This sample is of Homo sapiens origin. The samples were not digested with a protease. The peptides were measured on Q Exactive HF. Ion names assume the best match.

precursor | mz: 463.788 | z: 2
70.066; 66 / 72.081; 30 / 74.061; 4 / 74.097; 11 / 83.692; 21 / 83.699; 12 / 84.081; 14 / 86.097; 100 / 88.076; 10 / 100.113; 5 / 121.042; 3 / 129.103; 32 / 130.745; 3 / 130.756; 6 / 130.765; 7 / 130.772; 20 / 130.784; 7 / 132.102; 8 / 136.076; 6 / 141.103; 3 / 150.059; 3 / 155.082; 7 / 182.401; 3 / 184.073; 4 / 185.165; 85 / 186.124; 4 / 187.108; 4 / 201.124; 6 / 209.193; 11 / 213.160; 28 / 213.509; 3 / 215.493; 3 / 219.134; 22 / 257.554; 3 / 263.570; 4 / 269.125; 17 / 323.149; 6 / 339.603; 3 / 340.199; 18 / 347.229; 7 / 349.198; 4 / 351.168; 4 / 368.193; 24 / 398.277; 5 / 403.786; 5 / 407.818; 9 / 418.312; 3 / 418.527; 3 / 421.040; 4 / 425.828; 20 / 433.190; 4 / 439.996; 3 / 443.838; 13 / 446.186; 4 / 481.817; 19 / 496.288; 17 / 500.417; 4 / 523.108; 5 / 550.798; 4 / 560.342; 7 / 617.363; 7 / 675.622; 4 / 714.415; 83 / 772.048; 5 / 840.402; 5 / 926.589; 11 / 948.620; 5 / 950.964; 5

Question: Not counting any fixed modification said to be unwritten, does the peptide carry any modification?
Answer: No modification to report.

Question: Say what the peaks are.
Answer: imm. P 70.066 | imm. V 72.081 | imm. K-NH3 84.081 | imm. L/I 86.097 | y1 132.102 | int PG 155.082 | a2 185.165 | y2-H2O 201.124 | b2 213.160 | y2 219.134 | int PGN 269.125 | y3 347.229 | y7-NH3^2 349.198 | int VPGN 368.193 | int PGNVK 496.288 | y5 560.342 | y6 617.363 | y7 714.415

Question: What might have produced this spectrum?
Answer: IVPGNVKSL (99%)

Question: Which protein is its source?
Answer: Midasin (MDN1, Q9NU22), residues 1014 to 1022.

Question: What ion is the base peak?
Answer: Identity of m/z 86.097: imm. L/I - the immonium ion of leucine or isoleucine.

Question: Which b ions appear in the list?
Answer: b2.

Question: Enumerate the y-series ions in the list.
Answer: y1, y2, y3, y5, y6 and y7.